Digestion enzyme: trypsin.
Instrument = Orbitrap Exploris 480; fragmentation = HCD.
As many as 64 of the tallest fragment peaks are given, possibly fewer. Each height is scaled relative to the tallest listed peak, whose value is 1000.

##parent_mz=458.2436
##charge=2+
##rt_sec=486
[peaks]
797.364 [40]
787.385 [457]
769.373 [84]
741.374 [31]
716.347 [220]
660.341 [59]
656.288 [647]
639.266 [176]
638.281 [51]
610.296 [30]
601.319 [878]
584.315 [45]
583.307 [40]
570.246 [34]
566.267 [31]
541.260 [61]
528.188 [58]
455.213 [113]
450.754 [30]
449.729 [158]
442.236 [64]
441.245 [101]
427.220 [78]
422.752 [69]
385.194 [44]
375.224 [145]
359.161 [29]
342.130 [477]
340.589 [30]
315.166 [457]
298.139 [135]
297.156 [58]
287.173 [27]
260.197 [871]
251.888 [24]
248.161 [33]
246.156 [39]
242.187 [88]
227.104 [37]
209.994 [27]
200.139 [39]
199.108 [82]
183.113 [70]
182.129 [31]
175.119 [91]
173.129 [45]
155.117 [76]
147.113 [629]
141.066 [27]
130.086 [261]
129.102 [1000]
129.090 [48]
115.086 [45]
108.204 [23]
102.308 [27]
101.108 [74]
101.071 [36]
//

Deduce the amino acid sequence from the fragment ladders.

The neutral mass calculated from the precursor m/z 458.2436 and charge 2+ is 914.473 Da.

Starting from water plus a proton (19.018), the y series reads from the C-terminus:
y1 147.113: +128.095 = K
y2 260.197: +113.084 = L/I
y3 375.224: +115.027 = D
y5 601.319: +226.095 = tentatively E + P, order unknown
y6 716.347: +115.028 = D
y7 787.385: +71.038 = A
From the final y ion to the whole peptide (MH+): 128.09 = K

The b-ion series, read from the N-terminus, with a start of 1.007 (one proton):
b2 200.139: +199.132 = tentatively A + K, order unknown
b3 315.166: +115.027 = D
b5 541.260: +226.094 = tentatively E + P, order unknown
b6 656.288: +115.028 = D
b7 769.373: +113.085 = L/I
From the last b ion to the whole peptide (MH+ - H2O): 128.10 = K

So far the sequence reads KAD[gap 226.094]DLK, with masses in place of the unread parts. Any L could be I.

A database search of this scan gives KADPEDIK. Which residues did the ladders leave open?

226.094 Da is PE, whose residues add up to 226.095.
The peptide's calculated mass is 914.471 Da.

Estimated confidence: confident, 99%
Marked peaks: y1 +K (147.11), y2 +I (260.20), y3 +D (375.22), y5 +PE (601.32), y6 +D (716.35), y7 +A (787.39), b2 +KA (200.14), b3 +D (315.17), b5 +PE (541.26), b6 +D (656.29), b7 +I (769.37), b7++ (385.19), y1-H2O (129.10), y1-NH3 (130.09), y2-H2O (242.19), y5-H2O (583.31), b2-H2O (182.13), b2-NH3 (183.11), b3-H2O (297.16), b3-NH3 (298.14), b6-H2O (638.28), b6-NH3 (639.27), a1 (101.11), a3 (287.17), a7 (741.37), parent-NH3++ (449.73), internal-PE-CO (199.11), internal-PE (227.10), internal-DPE (342.13), internal-PEDI (455.21)